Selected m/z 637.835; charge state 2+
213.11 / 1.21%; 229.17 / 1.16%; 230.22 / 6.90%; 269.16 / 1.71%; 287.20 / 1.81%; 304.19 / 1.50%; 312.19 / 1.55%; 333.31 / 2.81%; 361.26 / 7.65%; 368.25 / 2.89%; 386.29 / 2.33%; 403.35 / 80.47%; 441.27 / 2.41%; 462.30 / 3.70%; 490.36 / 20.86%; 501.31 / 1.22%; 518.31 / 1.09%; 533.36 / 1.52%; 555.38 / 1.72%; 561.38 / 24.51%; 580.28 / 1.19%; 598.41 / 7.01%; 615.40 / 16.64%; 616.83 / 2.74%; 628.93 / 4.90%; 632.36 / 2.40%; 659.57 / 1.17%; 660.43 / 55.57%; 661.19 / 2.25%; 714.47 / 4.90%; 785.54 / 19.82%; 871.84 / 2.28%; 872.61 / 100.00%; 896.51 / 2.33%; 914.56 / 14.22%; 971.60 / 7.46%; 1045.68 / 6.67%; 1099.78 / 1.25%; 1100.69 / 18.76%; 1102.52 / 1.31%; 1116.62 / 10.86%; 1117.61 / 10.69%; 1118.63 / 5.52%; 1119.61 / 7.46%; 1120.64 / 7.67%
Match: [TMT6plex]-MEAVPDVER
Probability correct: 99%
Close rivals: none found
Modifications: a TMT 6/10/11-plex tag on the N-terminus | Elemental formula: C51[13C]4H92N13[15N]O18S | Explained intensity: 82% | Cleavages seen: 7 of 8 | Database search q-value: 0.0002 | Protein match: (E3-independent) E2 ubiquitin-conjugating enzyme (UBE2O, Q9C0C9) | Residues: 879-887 | Neutral mass: 1273.655 Da | Residues the ladder does not order: P5-D6
Ions assigned:
872.61	b6
403.35	y3
660.43	b4
561.38	b3
490.36	b2
785.54	y7
1100.69	b8
615.40	y5
914.56	y8
361.26	b1
971.60	b7
598.41	y5-NH3
628.93	precursor-H2O++
714.47	y6
462.30	a2
333.31	a1
632.36	a4
896.51	y8-H2O
386.29	y3-NH3
533.36	a3

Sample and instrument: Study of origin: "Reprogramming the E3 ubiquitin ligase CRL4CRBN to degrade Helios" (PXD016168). In terms of species, the sample is from Homo sapiens. Experimental condition: run type: fraction series; strain: Jurkat; material: cells; health: T-cell acute lymphoblastic leukemia cell line; time: 4 hours; tmt channels: vehicle (DMSO) x3, ALV1 1 µM, ALV2 1 µM; fraction: 18. The sample was digested using trypsin. Mass spectrometer: Orbitrap Fusion Lumos. Fragmentation method: CID. Fragment tolerance: 0.5 m/z.